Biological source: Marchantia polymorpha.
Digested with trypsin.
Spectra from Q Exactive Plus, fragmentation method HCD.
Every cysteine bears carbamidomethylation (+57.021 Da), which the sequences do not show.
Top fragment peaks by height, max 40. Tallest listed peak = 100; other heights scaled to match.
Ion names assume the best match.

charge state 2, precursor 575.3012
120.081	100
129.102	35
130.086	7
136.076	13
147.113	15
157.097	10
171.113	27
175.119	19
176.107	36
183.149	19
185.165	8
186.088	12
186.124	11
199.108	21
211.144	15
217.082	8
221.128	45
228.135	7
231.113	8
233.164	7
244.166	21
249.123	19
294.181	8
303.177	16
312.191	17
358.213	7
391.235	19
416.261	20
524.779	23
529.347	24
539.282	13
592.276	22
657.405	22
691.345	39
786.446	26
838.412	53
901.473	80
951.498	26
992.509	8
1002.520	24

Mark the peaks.
120.08	immonium F
129.10	y1-H2O
130.09	y1-NH3
147.11	y1
171.11	a2
183.15	int. PL-CO
199.11	b2
211.14	int. PL
244.17	y2
294.18	b3-H2O
312.19	b3
358.21	int. PLF
524.78	y9^2+
592.28	y5
691.35	y6
838.41	y7
951.50	y8

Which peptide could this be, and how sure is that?
TPLFVSCTPK (prob. 0.99)

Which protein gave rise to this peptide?
Uncharacterized protein (AXG93_4225s1080, A0A176WTF6), residues 258 to 267.

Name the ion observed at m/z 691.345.
Peak m/z 691.345 -> y6: the last 6 residues (VSCTPK), charge 1+.

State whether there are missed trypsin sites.
No.